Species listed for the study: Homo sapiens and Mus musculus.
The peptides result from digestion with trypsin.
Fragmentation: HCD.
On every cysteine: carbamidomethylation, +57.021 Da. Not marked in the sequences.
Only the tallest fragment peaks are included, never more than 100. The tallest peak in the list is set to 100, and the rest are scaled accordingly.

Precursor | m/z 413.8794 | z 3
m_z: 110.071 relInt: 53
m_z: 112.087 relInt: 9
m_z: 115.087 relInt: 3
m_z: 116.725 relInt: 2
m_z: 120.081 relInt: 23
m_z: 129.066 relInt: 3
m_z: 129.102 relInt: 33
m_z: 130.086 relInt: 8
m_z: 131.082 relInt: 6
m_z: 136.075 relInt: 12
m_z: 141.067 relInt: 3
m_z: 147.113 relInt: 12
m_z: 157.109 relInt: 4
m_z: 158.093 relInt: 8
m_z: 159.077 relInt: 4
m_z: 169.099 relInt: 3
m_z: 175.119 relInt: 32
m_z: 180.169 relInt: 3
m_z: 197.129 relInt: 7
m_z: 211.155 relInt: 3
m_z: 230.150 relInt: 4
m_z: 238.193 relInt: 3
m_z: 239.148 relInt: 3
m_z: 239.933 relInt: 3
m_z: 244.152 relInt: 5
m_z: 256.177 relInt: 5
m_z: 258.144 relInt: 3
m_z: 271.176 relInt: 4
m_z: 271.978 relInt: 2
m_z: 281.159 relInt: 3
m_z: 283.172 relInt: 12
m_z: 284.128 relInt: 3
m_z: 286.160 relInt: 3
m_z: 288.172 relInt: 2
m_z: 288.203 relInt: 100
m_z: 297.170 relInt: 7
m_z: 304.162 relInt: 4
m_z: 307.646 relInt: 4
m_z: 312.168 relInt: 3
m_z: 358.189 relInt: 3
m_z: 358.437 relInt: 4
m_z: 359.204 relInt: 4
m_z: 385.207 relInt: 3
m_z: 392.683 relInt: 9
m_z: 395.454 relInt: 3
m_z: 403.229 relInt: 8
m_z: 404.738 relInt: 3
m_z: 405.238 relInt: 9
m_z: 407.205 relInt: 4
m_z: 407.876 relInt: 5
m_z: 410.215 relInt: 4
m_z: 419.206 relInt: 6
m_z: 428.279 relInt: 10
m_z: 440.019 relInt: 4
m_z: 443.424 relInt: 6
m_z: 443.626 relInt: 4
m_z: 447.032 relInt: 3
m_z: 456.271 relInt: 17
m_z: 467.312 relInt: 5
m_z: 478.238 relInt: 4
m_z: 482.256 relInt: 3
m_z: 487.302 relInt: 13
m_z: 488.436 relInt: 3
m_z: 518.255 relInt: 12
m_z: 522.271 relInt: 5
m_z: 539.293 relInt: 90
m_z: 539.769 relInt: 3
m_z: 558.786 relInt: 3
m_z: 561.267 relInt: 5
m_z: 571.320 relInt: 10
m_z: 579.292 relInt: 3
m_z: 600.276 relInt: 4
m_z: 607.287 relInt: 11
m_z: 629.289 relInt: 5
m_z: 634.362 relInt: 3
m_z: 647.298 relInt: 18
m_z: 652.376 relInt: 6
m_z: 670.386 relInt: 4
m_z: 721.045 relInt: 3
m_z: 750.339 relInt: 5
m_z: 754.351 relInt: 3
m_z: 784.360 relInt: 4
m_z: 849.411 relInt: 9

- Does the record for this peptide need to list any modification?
  Modifications to report: none.

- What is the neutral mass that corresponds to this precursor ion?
  The neutral mass is 1238.616 Da, from (m/z − 1.00728) × 3.

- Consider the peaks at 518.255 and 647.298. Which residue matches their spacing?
  The difference is 129.043, which corresponds to glutamate (E), residue mass 129.043.

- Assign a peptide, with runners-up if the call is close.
  RWIHEDVER
Chance of being right: 99%

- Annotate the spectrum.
  m/z 175.119: y1
m/z 304.162: y2
m/z 403.229: y3
m/z 518.255: y4
m/z 647.298: y5
m/z 784.360: y6
m/z 392.683: y6²⁺
m/z 456.271: b3
m/z 297.170: b4²⁺
m/z 419.206: b6²⁺
m/z 157.109: y1-H2O
m/z 158.093: y1-NH3
m/z 629.289: y5-H2O
m/z 428.279: a3
m/z 407.876: parent-H2O³⁺
m/z 110.071: H immonium
m/z 112.087: R-NH3 immonium

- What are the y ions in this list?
  y1, y2, y3, y4, y5 and y6.

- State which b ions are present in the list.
  b3, b4 and b6.

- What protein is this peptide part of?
  Calumenin (Calu, O35887, Mus musculus), residues 103 to 111.